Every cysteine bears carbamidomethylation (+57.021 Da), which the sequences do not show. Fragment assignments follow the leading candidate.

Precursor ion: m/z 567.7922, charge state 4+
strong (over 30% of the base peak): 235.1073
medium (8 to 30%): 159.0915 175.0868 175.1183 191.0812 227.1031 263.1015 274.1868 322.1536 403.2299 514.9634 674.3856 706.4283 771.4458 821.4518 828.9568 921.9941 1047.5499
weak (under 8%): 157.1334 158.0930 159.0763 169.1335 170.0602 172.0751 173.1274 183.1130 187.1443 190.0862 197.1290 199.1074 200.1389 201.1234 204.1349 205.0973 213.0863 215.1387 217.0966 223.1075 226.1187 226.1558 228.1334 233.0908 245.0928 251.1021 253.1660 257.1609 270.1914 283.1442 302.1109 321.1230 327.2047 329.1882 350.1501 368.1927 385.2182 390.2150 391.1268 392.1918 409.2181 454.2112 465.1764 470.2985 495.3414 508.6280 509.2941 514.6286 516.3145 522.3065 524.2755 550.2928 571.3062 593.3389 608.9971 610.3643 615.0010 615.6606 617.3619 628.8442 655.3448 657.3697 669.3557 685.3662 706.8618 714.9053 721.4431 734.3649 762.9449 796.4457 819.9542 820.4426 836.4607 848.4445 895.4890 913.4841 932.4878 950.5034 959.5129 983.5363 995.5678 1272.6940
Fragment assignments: {"y1 +R": 175.1183, "y2 +V": 274.1868, "y3 +E": 403.2299, "y4 +I": 516.3145, "y5 +T": 617.3619, "y6 +G": 674.3856, "y7 +F": 821.4518, "y8 +E": 950.5034, "y9 +P": 1047.5499, "y9++": 524.2755, "y11 +PK": 1272.6940, "y12++ +R": 714.9053, "y13++ +I": 771.4458, "y13+++": 514.6286, "y14++ +D": 828.9568, "y15++ +W": 921.9941, "y15+++": 615.0010, "y16+++ +Y": 669.3557, "b2 +DF": 263.1015, "y1-NH3": 158.0930, "y2-NH3": 257.1609, "y3-H2O": 385.2182, "y6-NH3++": 329.1882, "y8-H2O": 932.4878, "y14-H2O++": 819.9542, "y14-NH3++": 820.4426, "y15-NH3++": 913.4841, "b2-H2O": 245.0928, "a2": 235.1073, "GT internal": 159.0763, "TI-CO internal": 187.1443, "TI-H2O internal": 197.1290, "PE-CO internal": 199.1074, "FG internal": 205.0973, "TI internal": 215.1387, "PK internal": 226.1558, "PE internal": 227.1031, "IR internal": 270.1914, "WD internal": 302.1109, "YW-CO internal": 322.1536, "YW internal": 350.1501, "YWD internal": 465.1764, "IRPK internal": 495.3414, "immonium W": 159.0915, "y13+++ isotope": 514.9634}
Candidate sequences:
1. DFYWDIRPKPEFGTIEVR (prob. 99%)
PTMs: none | Elemental formula: C107H154N26O29 | Explained intensity: 66% | Backbone bonds with an ion: 15 of 17 | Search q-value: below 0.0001 | Protein match: Putative glutamate--cysteine ligase 2 (Rmet_3485, Q1LHL9) | Species: Cupriavidus metallidurans | Precursor neutral mass: 2267.140 Da | Order taken from the database: D1-F2, P8-K9

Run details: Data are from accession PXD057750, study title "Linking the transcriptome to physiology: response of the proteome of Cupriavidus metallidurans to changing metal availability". Source species: Cupriavidus metallidurans CH34. The sample: medium: Tris-buffered mineral salt medium with sodium gluconate. Proteins were digested with trypsin. MS2 spectra: HCD, acquired on Orbitrap Exploris 480.